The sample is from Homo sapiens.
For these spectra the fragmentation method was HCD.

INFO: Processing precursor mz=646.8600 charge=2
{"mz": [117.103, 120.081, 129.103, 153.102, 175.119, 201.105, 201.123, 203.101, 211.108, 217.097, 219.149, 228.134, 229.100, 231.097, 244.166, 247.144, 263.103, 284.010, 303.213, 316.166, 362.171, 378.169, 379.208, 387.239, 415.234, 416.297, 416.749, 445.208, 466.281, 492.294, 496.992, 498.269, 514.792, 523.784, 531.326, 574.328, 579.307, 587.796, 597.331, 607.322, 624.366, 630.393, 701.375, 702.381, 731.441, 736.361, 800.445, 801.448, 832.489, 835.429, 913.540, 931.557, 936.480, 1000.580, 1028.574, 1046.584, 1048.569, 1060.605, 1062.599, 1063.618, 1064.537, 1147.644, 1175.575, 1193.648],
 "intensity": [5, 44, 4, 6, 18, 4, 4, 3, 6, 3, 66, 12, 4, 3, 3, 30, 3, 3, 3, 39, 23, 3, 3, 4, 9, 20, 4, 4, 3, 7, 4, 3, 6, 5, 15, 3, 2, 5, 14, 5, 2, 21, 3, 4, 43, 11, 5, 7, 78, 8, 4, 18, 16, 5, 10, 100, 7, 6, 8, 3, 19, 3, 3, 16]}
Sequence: VFN[Deamidated]VTTVDLKR - 0.90
PTMs: deamidation on N3; Chemical formula: C58H97N15O18; Precursor error: -6.3 ppm; Bond coverage: 10 of 10; Protein match: Chloride intracellular channel protein 5 (CLIC5, Q9NZA1); Measured neutral mass: 1291.705 Da
Fragment assignments: 175.12 = y1+ | 303.21 = y2+ | 416.30 = y3+ | 531.33 = y4+ | 630.39 = y5+ | 731.44 = y6+ | 832.49 = y7+ | 416.75 = y7++ | 931.56 = y8+ | 466.28 = y8++ | 1046.58 = y9+ | 1193.65 = y10+ | 597.33 = y10++ | 247.14 = b2+ | 362.17 = b3+ | 913.54 = y8-H2O+ | 1028.57 = y9-H2O+ | 514.79 = y9-H2O++ | 219.15 = a2+ | 201.12 = int. VT | 203.10 = int. TT | 263.10 = int. FN[Deamidated] | 120.08 = F immonium